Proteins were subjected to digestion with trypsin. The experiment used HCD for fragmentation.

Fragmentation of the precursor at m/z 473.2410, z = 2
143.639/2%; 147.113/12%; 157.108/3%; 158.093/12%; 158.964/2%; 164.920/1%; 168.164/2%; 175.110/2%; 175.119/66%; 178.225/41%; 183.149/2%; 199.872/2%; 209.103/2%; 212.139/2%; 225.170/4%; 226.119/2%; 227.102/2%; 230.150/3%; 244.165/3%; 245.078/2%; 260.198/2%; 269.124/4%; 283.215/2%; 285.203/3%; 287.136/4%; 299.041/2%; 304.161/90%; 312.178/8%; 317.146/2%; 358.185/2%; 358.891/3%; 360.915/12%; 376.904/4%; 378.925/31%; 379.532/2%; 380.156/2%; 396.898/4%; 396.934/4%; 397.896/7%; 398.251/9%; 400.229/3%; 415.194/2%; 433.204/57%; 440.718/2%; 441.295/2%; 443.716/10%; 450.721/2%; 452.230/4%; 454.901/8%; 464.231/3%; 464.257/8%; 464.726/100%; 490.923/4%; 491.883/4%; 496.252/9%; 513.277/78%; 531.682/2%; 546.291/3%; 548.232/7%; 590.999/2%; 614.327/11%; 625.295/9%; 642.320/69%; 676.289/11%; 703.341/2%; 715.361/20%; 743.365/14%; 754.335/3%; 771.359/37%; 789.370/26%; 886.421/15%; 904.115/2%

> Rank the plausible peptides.
1) RLQDEER (confident, 99%)

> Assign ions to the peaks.
precursor-17^2+	464.726
y2	304.161
b4	513.277
b5	642.320
y1	175.119
y3	433.204
b6	771.359
y6	789.370
a6	743.365
y1-17	158.093
a5	614.327
y5	676.289
b4-17	496.252
b5-17	625.295
b3	398.251
y4	548.232
y2-17	287.136
y1-18	157.108
b6-17	754.335
precursor-18^2+	464.231
y3-18	415.194
int(DE)	245.078